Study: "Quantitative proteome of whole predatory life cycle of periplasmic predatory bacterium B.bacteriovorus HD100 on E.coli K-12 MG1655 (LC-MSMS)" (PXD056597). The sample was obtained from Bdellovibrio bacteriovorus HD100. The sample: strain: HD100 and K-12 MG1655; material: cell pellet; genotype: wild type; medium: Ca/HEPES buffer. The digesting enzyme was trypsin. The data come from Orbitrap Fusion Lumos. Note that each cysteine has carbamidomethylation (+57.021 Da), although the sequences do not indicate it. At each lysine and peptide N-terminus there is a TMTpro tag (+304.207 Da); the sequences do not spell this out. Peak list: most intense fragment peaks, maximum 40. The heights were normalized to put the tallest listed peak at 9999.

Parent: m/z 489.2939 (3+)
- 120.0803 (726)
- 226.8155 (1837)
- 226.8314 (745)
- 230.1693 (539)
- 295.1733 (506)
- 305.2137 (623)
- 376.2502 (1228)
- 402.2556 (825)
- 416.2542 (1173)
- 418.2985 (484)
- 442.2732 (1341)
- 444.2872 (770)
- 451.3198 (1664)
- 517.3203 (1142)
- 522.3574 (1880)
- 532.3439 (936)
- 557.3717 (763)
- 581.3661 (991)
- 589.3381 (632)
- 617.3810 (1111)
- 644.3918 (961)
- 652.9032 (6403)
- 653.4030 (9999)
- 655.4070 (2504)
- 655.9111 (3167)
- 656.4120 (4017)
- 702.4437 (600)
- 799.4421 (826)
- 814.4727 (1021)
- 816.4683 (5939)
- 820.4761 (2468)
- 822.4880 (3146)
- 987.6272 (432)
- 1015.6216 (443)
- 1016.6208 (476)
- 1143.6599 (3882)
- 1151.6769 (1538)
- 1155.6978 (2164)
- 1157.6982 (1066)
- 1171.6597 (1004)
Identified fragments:
y1 451.3198
b1 442.2732
b2 589.3381
b2++ 295.1733
Imm-F 120.0803
tag ion 305.2137
Top candidate: HFISPEK (0.85); or another sequence or form (0.15)
Modifications: only the fixed ones
Formula: C56[13C]14H110N12[15N]4O17
Backbone bonds with an ion: 3 of 6
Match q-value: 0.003
Source protein: Queuine tRNA-ribosyltransferase (tgt, Q6MKZ0)
Measured neutral mass: 1464.860 Da
Order taken from the database: I3-E6